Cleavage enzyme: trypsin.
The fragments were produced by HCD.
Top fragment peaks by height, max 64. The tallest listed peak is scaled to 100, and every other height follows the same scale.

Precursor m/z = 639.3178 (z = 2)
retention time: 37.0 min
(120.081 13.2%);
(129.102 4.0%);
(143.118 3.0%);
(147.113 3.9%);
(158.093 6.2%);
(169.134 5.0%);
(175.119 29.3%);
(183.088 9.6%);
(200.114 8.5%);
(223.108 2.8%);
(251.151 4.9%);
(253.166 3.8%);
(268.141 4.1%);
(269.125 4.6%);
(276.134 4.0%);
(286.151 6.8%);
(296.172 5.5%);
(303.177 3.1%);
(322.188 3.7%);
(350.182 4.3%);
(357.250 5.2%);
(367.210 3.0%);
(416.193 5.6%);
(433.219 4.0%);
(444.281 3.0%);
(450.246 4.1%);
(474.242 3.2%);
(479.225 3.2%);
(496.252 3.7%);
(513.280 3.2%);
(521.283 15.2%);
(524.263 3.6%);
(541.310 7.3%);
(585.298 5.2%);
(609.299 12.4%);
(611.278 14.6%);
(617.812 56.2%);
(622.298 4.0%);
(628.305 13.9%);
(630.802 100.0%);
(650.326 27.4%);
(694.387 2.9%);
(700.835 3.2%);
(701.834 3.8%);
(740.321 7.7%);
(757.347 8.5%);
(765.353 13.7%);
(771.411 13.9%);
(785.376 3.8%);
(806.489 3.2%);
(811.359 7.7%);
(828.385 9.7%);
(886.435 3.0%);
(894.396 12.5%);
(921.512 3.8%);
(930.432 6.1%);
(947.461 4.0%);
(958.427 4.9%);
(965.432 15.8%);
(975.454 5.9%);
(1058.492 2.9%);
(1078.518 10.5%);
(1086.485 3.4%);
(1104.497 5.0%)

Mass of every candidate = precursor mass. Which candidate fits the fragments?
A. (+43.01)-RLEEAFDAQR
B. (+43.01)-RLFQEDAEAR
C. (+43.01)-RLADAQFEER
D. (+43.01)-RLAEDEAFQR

D, namely (+43.01)-RLAEDEAFQR. Counting the matched b and y ions gives 6 for A, 4 for B, 5 for C and 15 for D.

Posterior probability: 0.99
Marked peaks: 120.081: F immonium, 158.093: y1-NH3, 175.119: y1, 200.114: b1, 276.134: internal FQ, 286.151: y2-NH3, 296.172: b2-NH3, 303.177: y2, 367.210: b3-NH3, 433.219: y3-NH3, 450.246: y3, 479.225: b8-H2O++, 496.252: b4-NH3, 513.280: b4, 521.283: y4, 611.278: b5-NH3, 628.305: b5, 630.802: prec-NH3++, 650.326: y5, 740.321: b6-NH3, 757.347: b6, 765.353: y6, 811.359: b7-NH3, 828.385: b7, 894.396: y7, 947.461: a8, 958.427: b8-NH3, 965.432: y8, 975.454: b8, 1078.518: y9, 1086.485: b9-NH3